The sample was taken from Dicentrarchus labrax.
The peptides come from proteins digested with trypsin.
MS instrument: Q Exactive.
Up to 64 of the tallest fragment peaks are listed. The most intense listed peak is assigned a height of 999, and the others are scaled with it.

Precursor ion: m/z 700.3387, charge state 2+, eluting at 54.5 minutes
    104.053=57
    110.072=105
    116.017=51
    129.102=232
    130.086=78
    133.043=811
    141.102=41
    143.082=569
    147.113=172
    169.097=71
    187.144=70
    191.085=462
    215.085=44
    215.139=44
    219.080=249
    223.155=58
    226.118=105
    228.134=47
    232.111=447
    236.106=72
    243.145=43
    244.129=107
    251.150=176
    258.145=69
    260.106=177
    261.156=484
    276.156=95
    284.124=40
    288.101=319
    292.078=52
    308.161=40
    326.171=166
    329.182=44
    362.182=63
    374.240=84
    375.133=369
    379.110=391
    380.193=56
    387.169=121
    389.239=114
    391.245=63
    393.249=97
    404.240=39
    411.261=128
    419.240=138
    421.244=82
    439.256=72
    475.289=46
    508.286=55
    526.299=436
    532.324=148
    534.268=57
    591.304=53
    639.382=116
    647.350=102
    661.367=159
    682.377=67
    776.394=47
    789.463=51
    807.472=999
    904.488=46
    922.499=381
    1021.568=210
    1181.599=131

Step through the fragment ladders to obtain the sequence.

The 2+ precursor at m/z 700.3387 corresponds to a neutral mass of 1398.663 Da.

We read the y series from the C-terminus, starting from water plus a proton (19.018):
y1 147.113: +128.095 = K
y2 276.156: +129.043 = E
y3 389.239: +113.083 = L/I
y4 526.299: +137.060 = H
y5 639.382: +113.083 = L/I
y7 807.472: +168.090 = a gap that fits A + P (order open)
y8 922.499: +115.027 = D
y9 1021.568: +99.069 = V
y10 1181.599: +160.031 = C(+57.02)
From the final y ion to the full peptide (MH+): 218.07 = a gap that fits A + M(+15.99), or M + S (order open)

Stepping through the b ions from the N-terminus, beginning from a proton (1.007):
b2 219.080: +218.073 = a gap that fits A + M(+15.99), or M + S (order open)
b3 379.110: +160.030 = C(+57.02)

From these steps alone: <218.073>C[+57.0215]VD<168.090>LHLEK. L = Leu or Ile.

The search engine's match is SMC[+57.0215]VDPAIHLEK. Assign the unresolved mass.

218.073 Da is SM, whose residues add up to 218.073.
168.090 Da is PA, whose residues add up to 168.090.
The peptide's calculated mass is 1398.664 Da.

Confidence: 0.99
What each peak is:
104.053 → imm M
110.072 → imm H
129.102 → y1-H2O
130.086 → y1-NH3
133.043 → imm C(cam)
141.102 → internal-PA-CO
147.113 → y1
169.097 → internal-PA
191.085 → a2
219.080 → b2
223.155 → internal-IH-CO
232.111 → internal-C[+57.0215]V-CO
251.150 → internal-IH
258.145 → y2-H2O
260.106 → internal-C[+57.0215]V
276.156 → y2
284.124 → internal-DPA
292.078 → internal-MC[+57.0215]
362.182 → internal-HLE-H2O
375.133 → internal-C[+57.0215]VD
379.110 → b3
380.193 → internal-HLE
389.239 → y3
404.240 → y7 2+
419.240 → internal-PAIH
508.286 → y4-H2O
526.299 → y4
532.324 → internal-PAIHL
591.304 → y10 2+
639.382 → y5
661.367 → internal-PAIHLE
789.463 → y7-H2O
807.472 → y7
904.488 → y8-H2O
922.499 → y8
1021.568 → y9
1181.599 → y10